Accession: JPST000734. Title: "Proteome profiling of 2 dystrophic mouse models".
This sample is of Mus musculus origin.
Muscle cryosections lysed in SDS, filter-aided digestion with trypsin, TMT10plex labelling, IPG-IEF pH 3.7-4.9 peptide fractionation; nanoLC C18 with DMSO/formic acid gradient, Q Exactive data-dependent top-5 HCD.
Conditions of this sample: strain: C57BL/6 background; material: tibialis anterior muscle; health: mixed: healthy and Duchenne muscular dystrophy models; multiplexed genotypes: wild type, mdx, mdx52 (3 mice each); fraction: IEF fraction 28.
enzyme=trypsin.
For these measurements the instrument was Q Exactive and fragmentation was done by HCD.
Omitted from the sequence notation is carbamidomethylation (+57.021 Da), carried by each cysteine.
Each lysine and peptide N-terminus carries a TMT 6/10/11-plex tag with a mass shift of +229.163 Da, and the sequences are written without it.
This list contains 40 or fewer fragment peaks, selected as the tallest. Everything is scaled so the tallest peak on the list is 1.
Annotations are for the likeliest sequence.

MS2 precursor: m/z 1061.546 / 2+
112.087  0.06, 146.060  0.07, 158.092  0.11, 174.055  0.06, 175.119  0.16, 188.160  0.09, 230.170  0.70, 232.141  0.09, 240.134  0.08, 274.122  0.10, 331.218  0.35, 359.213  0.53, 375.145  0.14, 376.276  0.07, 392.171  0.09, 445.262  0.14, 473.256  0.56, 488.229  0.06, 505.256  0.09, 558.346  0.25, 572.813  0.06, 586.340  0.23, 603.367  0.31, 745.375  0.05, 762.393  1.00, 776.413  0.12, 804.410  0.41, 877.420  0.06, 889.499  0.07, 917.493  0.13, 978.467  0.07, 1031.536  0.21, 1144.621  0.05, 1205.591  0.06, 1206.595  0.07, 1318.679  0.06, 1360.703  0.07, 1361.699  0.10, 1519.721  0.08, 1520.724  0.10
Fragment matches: [(175.119, "y1 +R"), (232.141, "y2 +G"), (392.171, "y3 +C"), (505.256, "y4 +L"), (762.393, "y7 +GSI"), (877.420, "y8 +D"), (978.467, "y9 +T"), (1205.591, "y11 +NL"), (1318.679, "y12 +L"), (359.213, "b1 +E"), (473.256, "b2 +N"), (586.340, "b3 +L"), (804.410, "b4 +W[Dioxidation]"), (917.493, "b5 +L"), (1031.536, "b6 +N"), (1144.621, "b7 +L"), (1360.703, "b9 +TD"), (158.092, "y1-17"), (375.145, "y3-17"), (488.229, "y4-17"), (1519.721, "y13-17"), (331.218, "a1"), (445.262, "a2"), (558.346, "a3"), (776.413, "a4"), (889.499, "a5"), (274.122, "internal LC"), (112.087, "imm R-17"), (230.170, "intact tag"), (1206.595, "y11 iso1"), (1361.699, "b9 iso1"), (1520.724, "y13-17 iso1")]
Ranking:
  ENLW[Dioxidation]LNLTDGSILCGR (0.90)
PTMs: dioxidation on W4
Molecular formula: C88[13C]4H149N24[15N]O30S
Calculated mass: 2121.0727 Da
Explained intensity: 89%
Protein's organism: Mus musculus